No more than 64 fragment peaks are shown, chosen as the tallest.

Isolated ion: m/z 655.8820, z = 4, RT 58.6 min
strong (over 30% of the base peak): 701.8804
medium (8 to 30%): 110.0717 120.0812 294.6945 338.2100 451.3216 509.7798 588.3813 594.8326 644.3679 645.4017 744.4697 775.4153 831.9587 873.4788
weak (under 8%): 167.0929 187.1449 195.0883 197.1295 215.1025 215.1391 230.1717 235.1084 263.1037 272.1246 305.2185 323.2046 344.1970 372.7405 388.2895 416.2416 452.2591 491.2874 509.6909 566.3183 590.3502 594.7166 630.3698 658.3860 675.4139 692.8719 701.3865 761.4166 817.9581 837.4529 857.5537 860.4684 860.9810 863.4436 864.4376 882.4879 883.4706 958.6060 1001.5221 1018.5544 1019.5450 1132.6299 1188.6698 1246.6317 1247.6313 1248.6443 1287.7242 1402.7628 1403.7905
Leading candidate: (+304.21)-RVDVEDLGVDFLTIVGHK(+304.21)
Reliability: almost certain
Not ruled out: none found
Mods: a TMTpro tag on the N-terminus and a TMTpro tag on K18; Monoisotopic mass: 2619.4881 Da; Cleavages seen: 13 of 17; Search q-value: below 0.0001; Protein match: Selenocysteine lyase (Scly, Q9JLI6); Residues: 230-247; Observed mass: 2619.499 Da
Fragment ions: b10²⁺ 701.8804, b11²⁺ 775.4153, Imm-F 120.0812, y1 451.3216, y3 645.4017, b8²⁺ 594.8326, b6²⁺ 509.7798, y2²⁺ 294.6945, Imm-H 110.0717, b13-H2O²⁺ 873.4788, y4 744.4697, y2 588.3813, b9²⁺ 644.3679, b12²⁺ 831.9587, b3²⁺ 338.2100, y3²⁺ 323.2046, b7²⁺ 566.3183, b10 1402.7628, b6 1018.5544, y4²⁺ 372.7405, b8 1188.6698, internal-GH 195.0883, b13²⁺ 882.4879, internal-LT-CO 187.1449, internal-GH-CO 167.0929, b3-NH3 658.3860, internal-LT 215.1391, b3 675.4139, b10-H2O²⁺ 692.8719, internal-GVD 272.1246, internal-LT-H2O 197.1295, y5 857.5537, internal-DF 263.1037, b6-NH3 1001.5221, y6 958.6060, b9 1287.7242, internal-DF-CO 235.1084, internal-VD 215.1025

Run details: The sample originates from Mus musculus. Sample details: material: medial prefrontal cortex. The protein sample was treated with trypsin for digestion. The mass spectrometer used for acquisition was Orbitrap Fusion Lumos.